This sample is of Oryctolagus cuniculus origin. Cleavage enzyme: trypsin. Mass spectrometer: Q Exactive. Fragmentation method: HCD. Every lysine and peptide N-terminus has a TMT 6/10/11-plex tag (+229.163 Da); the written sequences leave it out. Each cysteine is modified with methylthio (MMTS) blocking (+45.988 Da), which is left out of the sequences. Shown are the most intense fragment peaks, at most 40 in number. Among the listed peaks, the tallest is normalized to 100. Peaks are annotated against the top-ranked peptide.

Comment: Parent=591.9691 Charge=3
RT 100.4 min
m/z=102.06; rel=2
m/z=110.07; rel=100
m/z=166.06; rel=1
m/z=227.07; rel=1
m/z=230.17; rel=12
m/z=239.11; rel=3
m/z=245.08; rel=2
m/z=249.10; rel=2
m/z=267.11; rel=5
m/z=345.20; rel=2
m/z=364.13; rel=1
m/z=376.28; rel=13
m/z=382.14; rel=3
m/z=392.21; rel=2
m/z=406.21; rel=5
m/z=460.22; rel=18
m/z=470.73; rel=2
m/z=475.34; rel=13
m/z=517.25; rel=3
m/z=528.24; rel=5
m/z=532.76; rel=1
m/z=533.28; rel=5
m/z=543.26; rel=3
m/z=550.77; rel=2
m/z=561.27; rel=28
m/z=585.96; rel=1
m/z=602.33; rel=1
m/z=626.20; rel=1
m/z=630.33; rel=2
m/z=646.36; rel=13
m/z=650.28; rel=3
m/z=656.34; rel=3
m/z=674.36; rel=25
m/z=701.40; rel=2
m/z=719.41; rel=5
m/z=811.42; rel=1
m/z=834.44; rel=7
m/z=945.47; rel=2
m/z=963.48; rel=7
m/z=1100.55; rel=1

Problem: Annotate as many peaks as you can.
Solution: 376.28: y(1) +K | 475.34: y(2) +V | 719.41: y(4) +ED | 834.44: y(5) +D | 963.48: y(6) +E | 1100.55: y(7) +H | 550.77: y(7)(2+) | 345.20: b(1) +D | 460.22: b(2) +D | 561.27: b(3) +T | 674.36: b(4) +I | 811.42: b(5) +H | 406.21: b(5)(2+) | 470.73: b(6)(2+) +E | 528.24: b(7)(2+) +D | 650.28: b(9)(2+) +ED | 701.40: y(4)-H2O | 945.47: y(6)-H2O | 543.26: b(3)-H2O | 656.34: b(4)-H2O | 533.28: a(3) | 646.36: a(4) | 585.96: p-H2O(3+) | 227.07: int. ED-H2O | 239.11: int. HE-CO | 245.08: int. ED | 249.10: int. HE-H2O | 267.11: int. HE | 364.13: int. HED-H2O | 382.14: int. HED | 102.06: imm. E | 110.07: imm. H | 230.17: whole tag

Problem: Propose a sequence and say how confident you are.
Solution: DDTIHEDEDVK, very strong, 99%

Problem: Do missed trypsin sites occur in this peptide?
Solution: None.